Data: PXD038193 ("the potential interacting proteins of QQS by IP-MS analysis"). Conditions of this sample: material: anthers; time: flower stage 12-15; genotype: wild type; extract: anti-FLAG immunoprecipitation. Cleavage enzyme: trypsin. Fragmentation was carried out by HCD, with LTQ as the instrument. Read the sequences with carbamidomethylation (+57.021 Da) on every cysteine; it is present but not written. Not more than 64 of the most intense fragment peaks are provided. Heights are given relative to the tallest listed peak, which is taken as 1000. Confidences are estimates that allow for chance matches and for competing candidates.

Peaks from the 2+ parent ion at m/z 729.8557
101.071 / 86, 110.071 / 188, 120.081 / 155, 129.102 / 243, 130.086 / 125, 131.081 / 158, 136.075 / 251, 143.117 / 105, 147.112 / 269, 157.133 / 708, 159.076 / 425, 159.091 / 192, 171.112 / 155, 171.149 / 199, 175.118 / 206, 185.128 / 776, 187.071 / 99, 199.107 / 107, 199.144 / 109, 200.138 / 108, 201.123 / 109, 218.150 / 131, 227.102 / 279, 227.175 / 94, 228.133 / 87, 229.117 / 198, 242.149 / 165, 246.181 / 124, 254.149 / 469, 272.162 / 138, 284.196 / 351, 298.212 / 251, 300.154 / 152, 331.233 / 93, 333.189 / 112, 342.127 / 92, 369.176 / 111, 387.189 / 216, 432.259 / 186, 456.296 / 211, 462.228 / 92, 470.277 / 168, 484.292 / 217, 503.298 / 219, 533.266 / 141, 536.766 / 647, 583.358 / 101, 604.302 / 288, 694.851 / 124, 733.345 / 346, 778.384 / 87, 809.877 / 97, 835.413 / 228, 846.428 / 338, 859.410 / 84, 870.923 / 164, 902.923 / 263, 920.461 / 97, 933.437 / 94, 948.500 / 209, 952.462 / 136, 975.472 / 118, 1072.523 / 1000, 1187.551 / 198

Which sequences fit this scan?
GTLDPELEAAEASR
P(correct): 99%
Competing matches: none

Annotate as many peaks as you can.
175.118: y1+; 333.189: y3+; 462.228: y4+; 533.266: y5+; 604.302: y6+; 733.345: y7+; 846.428: y8+; 975.472: y9+; 1072.523: y10+; 536.766: y10++; 1187.551: y11+; 159.076: b2+; 272.162: b3+; 387.189: b4+; 254.149: b3-H2O+; 369.176: b4-H2O+; 131.081: a2+; 342.127: internal DPE

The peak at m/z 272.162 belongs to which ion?
Ion: b3+. m/z: 272.162. Corresponds to the first 3 residues (GTL), charge 1+.

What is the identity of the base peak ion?
For m/z 1072.523, the assignment is y10+: the last 10 residues (PELEAAEASR), charge 1+.

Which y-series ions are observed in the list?
y1, y3, y4, y5, y6, y7, y8, y9, y10 and y11.

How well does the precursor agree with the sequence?
Calculated m/z: 729.8572; error: -2.0 ppm.